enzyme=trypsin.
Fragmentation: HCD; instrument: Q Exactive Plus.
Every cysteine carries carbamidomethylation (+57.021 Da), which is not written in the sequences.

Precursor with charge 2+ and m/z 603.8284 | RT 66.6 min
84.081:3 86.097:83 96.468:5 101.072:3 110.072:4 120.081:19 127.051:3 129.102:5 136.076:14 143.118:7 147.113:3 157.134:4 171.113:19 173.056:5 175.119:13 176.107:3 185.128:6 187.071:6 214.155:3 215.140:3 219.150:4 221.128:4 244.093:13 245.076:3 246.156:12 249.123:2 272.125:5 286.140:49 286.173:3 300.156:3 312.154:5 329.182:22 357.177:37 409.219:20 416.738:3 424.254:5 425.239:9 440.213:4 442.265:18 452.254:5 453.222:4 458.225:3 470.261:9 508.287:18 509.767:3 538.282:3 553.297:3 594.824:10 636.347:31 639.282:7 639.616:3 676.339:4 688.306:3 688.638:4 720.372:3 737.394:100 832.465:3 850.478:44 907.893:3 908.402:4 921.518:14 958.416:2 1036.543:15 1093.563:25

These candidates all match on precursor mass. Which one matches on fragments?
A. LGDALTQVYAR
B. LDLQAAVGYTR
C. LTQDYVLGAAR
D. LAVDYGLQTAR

Candidate A, LGDALTQVYAR. Per candidate, the matched b and y ions number 14 for A, 4 for B, 5 for C and 4 for D.

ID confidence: near certain, 99%
Ions assigned: 737.394 y6; 86.097 L/I immonium; 286.140 b3; 850.478 y7; 357.177 b4; 636.347 y5; 1093.563 y10; 329.182 a4; 409.219 y3; 171.113 b2; 442.265 a5; 508.287 y4; 1036.543 y9; 921.518 y8; 136.076 Y immonium; 244.093 GDA internal; 175.119 y1; 246.156 y2; 594.824 prec-H2O²⁺; 470.261 b5; 143.118 a2; 185.128 AL internal; 187.071 DA internal; 452.254 b5-H2O; 173.056 GD internal; 157.134 AL-CO internal; 553.297 b6-H2O; 416.738 y7-H2O²⁺; 538.282 y10-H2O²⁺; 832.465 y7-H2O; 509.767 y9-H2O²⁺; 300.156 DAL internal; 101.072 Q immonium; 215.140 LT internal; 720.372 y6-NH3